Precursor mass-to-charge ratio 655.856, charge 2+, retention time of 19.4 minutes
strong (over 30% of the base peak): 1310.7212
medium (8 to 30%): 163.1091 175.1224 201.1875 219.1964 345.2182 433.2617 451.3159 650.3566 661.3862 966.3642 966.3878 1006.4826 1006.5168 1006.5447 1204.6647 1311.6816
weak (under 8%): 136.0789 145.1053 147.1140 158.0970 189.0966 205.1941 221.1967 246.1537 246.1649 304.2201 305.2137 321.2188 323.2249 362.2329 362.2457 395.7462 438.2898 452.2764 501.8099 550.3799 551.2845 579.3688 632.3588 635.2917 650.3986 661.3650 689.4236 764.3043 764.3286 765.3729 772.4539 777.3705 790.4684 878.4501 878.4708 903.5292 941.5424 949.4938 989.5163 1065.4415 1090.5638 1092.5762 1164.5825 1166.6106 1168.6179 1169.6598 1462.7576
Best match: [iTRAQ8plex]-GAIDFASAVR
Est. probability: 0.90
Molecular formula: C51[13C]7H95N16[15N]O17
Calculated mass: 1309.7297 Da
Explained intensity: 15%
Bonds covered: 5 of 9
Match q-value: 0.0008
Residues the ladder does not order: I3-D4, F5-S7, A8-V9
Labelled peaks:
175.1224	y1+
345.2182	y3+
650.3566	y6+
878.4708	y8+
949.4938	y9+
362.2329	b1+
661.3862	b4+
632.3588	y6-H2O+
305.2137	intact tag
Further peaks fit a co-eluting peptide: [iTRAQ8plex]-RIDTLVSDEEMEAR/3 at m/z 656.66, with y2+ 246.1537, b3+ 689.4236, b4+ 790.4684, y9+ 1065.4415, b10+ 1462.7576

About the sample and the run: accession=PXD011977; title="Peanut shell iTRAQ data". Sample source (organism): Arachis hypogaea. Protein cleavage by trypsin. The instrument in this experiment was TripleTOF 5600.